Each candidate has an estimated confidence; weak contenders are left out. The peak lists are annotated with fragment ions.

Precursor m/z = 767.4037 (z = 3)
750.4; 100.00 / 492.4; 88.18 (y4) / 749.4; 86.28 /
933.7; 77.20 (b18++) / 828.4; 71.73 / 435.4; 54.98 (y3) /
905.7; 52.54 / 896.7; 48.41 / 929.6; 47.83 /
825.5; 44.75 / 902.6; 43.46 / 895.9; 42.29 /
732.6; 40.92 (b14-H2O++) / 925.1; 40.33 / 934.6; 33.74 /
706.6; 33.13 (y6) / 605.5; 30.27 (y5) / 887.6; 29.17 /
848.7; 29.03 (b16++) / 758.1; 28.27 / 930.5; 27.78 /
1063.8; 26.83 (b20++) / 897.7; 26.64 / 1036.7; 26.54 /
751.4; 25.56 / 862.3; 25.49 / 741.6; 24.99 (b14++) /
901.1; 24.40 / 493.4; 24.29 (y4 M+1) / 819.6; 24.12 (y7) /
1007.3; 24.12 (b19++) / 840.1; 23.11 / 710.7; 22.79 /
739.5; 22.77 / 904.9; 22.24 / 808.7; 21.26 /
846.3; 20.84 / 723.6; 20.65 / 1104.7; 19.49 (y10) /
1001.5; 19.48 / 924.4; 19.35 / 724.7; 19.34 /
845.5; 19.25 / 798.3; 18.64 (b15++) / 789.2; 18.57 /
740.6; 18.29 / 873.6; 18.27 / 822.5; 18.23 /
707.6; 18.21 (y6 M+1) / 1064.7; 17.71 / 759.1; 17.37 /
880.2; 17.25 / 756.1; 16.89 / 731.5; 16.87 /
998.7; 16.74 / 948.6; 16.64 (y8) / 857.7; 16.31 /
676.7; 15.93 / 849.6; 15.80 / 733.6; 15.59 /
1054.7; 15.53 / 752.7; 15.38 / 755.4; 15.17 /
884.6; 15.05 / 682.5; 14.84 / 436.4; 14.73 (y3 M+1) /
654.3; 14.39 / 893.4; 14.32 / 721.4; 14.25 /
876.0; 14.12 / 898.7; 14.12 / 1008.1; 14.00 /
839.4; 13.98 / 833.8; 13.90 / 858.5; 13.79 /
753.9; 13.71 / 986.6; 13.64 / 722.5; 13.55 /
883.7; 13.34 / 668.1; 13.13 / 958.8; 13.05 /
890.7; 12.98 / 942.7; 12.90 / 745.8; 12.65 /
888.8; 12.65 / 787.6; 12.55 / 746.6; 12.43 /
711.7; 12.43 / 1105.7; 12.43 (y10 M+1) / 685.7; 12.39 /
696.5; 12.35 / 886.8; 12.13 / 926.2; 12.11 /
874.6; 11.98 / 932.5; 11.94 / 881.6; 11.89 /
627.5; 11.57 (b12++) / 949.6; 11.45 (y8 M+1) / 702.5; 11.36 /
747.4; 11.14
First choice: EHDSMTPVVTVGVELTLGFIR - secure, 99%
Modifications: none; Formula: C102H166N26O32S; Calculated monoisotopic mass: 2299.1882 Da; Matched intensity: 25%; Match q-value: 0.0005; Protein's organism: Chlamydomonas reinhardtii; Measured neutral mass: 2299.189 Da; Order not shown by the fragments: E1-V11

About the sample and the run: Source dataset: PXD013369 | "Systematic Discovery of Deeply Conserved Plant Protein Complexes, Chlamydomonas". The sample was obtained from Chlamydomonas reinhardtii. The sample: run type: fraction series; material: whole cells; fraction: 50. Protein digestion was performed with trypsin. MS/MS fragmentation: CID. Low-resolution MS/MS; allow 0.5 m/z on fragment masses.